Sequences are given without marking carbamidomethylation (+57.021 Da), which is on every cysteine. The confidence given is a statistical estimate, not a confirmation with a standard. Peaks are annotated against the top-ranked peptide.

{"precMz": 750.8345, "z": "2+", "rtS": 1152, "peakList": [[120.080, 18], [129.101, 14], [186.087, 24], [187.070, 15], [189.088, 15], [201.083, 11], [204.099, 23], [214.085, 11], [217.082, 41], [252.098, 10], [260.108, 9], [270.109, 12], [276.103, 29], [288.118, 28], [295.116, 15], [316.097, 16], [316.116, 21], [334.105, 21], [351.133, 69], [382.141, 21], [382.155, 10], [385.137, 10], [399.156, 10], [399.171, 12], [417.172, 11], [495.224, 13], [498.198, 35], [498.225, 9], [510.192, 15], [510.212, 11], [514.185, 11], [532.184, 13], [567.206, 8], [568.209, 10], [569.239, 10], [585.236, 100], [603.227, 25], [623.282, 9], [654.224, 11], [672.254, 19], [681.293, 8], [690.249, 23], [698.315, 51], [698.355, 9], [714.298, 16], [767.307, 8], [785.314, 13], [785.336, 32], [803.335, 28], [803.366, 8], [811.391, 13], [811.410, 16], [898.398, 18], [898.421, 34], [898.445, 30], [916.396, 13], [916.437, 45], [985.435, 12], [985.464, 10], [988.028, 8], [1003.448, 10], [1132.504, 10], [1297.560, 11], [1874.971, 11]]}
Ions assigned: [(204.099, "y(2) +QG"), (351.133, "y(3) +M[Oxidation]"), (498.198, "y(4) +F"), (585.236, "y(5) +S"), (698.315, "y(6) +L"), (811.410, "y(7) +L"), (898.445, "y(8) +S"), (217.082, "b(2) +SE"), (288.118, "b(3) +A"), (417.172, "b(4) +E"), (532.184, "b(5) +D"), (603.227, "b(6) +A"), (690.249, "b(7) +S"), (803.335, "b(8) +L"), (916.437, "b(9) +L"), (1003.448, "b(10) +S"), (1297.560, "b(12) +FM[Oxidation]"), (186.087, "y(2)-H2O"), (187.070, "y(2)-NH3"), (334.105, "y(3)-NH3"), (567.206, "y(5)-H2O"), (568.209, "y(5)-NH3"), (681.293, "y(6)-NH3"), (270.109, "b(3)-H2O"), (399.156, "b(4)-H2O"), (514.185, "b(5)-H2O"), (672.254, "b(7)-H2O"), (785.336, "b(8)-H2O"), (898.421, "b(9)-H2O"), (985.435, "b(10)-H2O"), (1132.504, "b(11)-H2O"), (189.088, "a(2)"), (201.083, "int. EA"), (276.103, "int. M[Oxidation]Q"), (295.116, "int. FM[Oxidation]"), (316.116, "int. AED"), (382.141, "int. SFM[Oxidation]"), (495.224, "int. LSFM[Oxidation]"), (120.080, "imm(F)")]
Peptide: SEAEDASLLSFM[Oxidation]QG, near certain, 99%
PTMs: oxidation on M12
Chemical formula: C62H97N15O26S
Calculated monoisotopic mass: 1499.6450 Da
Share of listed intensity explained: 77%
Bond coverage: 11 of 13
Protein match: Apolipoprotein C-III (APOC3, P02656)
Position in protein: 21-34
Species: Homo sapiens
Neutral mass: 1499.654 Da

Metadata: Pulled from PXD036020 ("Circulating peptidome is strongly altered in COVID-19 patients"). Taxonomy: Homo sapiens. Sample conditions: material: citrate plasma; extract: peptides (anion exchange enrichment, C18 SPE); clinical group: severe COVID-19. Digestion: none; peptides measured without protease treatment. The mass spectrometer was Q Exactive Plus.